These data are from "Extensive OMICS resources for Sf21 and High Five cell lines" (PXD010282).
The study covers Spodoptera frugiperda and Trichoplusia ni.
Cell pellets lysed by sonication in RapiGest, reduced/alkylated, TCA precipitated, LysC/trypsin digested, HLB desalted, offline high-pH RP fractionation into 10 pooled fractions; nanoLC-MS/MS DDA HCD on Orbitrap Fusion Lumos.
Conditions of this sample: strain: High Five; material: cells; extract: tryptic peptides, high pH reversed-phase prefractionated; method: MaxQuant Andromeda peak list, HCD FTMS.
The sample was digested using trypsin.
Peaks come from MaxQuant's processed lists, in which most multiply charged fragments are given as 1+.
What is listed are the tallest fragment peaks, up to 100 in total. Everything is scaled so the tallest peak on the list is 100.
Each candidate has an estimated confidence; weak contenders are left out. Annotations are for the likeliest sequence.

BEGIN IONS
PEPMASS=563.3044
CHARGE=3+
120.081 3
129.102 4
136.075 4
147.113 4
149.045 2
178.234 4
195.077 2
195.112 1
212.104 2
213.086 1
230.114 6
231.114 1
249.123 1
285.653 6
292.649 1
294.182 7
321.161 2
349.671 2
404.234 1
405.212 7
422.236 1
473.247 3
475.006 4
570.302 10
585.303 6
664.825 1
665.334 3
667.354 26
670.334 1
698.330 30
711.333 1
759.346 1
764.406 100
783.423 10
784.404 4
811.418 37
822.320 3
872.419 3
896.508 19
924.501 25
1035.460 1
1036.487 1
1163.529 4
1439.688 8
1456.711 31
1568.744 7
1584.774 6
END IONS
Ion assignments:
473.247	y5
570.302	y6 +P
285.653	y6(2+)
667.354	y7 +P
764.406	y8 +P
292.649	b8(2+)
321.161	b9(2+) +G
698.330	b10 +G
349.671	b10(2+)
811.418	b11 +L
924.501	b12 +L
670.334	a10
783.423	a11
896.508	a12
195.112	internal PP
212.104	internal PGG
Ranking:
1. RGGGAGAGGGLLPPPPGGSR - 90%
Elemental formula: C71H118N26O22 | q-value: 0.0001 | Species: Trichoplusia ni